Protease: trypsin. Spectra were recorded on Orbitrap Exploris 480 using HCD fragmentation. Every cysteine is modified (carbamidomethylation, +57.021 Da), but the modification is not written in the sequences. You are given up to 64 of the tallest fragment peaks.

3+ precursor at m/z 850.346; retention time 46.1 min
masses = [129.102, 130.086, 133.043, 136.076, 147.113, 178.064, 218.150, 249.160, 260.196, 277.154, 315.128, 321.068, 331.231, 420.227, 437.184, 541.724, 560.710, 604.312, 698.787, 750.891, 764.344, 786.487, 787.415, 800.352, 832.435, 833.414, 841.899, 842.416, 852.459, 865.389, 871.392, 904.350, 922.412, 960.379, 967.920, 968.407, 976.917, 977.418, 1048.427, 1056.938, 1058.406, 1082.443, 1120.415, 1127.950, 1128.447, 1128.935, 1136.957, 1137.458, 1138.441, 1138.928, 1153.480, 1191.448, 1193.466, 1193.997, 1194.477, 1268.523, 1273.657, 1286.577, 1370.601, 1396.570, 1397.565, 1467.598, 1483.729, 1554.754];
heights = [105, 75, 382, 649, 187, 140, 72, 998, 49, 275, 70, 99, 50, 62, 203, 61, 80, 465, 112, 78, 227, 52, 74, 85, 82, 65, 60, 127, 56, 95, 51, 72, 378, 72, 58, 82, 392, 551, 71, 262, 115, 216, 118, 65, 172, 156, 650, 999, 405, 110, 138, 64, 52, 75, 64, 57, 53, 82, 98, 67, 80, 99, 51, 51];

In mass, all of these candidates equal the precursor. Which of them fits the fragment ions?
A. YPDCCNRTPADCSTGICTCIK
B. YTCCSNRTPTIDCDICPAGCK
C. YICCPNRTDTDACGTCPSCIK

Choice C, YICCPNRTDTDACGTCPSCIK.

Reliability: 99%
Peak labels: 1137.46 [y19++ 13C] | 249.16 [a2] | 1136.96 [y19++] | 136.08 [immonium Y] | 977.42 [y17++ 13C] | 604.31 [y5] | 976.92 [y17++] | 133.04 [immonium C(cam)] | 922.41 [y8] | 277.15 [b2] | 1056.94 [y18++] | 764.34 [y6] | 1082.44 [y9] | 437.18 [b3] | 147.11 [y1] | 1128.45 [y19-H2O++ 13C] | 1153.48 [y10] | 698.79 [b11++] | 129.10 [y1-H2O] | 321.07 [CC internal] | 1467.60 [b12] | 865.39 [y7] | 968.41 [y17-NH3++] | 1397.57 [b11 13C] | 130.09 [y1-NH3] | 1048.43 [b8-NH3] | 1396.57 [b11] | 1127.95 [y19-H2O++] | 420.23 [y3] | 541.72 [y9++] | 967.92 [y17-H2O++] | 260.20 [y2]
Likely co-fragmented peptide: AENLSQNIDRNDLAK [z=2] - 218.15 [y2] | 315.13 [b3] | 331.23 [y3] | 1273.66 [y11] | 1554.75 [b14]